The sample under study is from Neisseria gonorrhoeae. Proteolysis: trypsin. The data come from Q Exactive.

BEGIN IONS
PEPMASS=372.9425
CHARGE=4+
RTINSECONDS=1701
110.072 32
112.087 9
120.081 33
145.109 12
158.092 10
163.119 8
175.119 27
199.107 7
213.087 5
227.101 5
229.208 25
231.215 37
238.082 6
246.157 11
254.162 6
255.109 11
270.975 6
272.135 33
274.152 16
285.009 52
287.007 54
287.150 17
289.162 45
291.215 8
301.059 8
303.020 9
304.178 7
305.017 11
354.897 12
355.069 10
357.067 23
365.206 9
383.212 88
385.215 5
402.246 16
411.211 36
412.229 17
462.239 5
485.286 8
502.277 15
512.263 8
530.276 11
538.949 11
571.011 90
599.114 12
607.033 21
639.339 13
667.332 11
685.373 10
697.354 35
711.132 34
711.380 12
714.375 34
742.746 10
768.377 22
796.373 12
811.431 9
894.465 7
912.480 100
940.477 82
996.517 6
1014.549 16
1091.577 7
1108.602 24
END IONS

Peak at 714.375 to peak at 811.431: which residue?
Difference 97.056, in line with proline (P) (residue mass 97.053).

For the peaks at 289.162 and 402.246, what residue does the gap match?
Observed difference: 113.084. Matching residue: leucine or isoleucine (L/I). Residue mass: 113.084.

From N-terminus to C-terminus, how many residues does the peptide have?
Peptide length = 10 residues.

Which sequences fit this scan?
1. [iTRAQ4plex]-EHFRPEM[Oxidation]INR - 99%

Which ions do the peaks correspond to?
a(6): 912.48
a(2): 383.21
b(6): 940.48
y(2): 289.16
b(2): 411.21
b(4)-NH3: 697.35
b(4): 714.38
y(2)-NH3: 272.14
imm. F: 120.08
imm. H: 110.07
y(1): 175.12
y(8)-CH4SO: 1014.55
y(3): 402.25
b(1): 274.15
y(6)-CH4SO: 711.38
tag ion: 145.11
internal FRPE: 530.28
a(1): 246.16
y(1)-NH3: 158.09
b(5): 811.43
imm. R-NH3: 112.09
y(4)-CH4SO: 485.29
y(3)-NH3: 385.22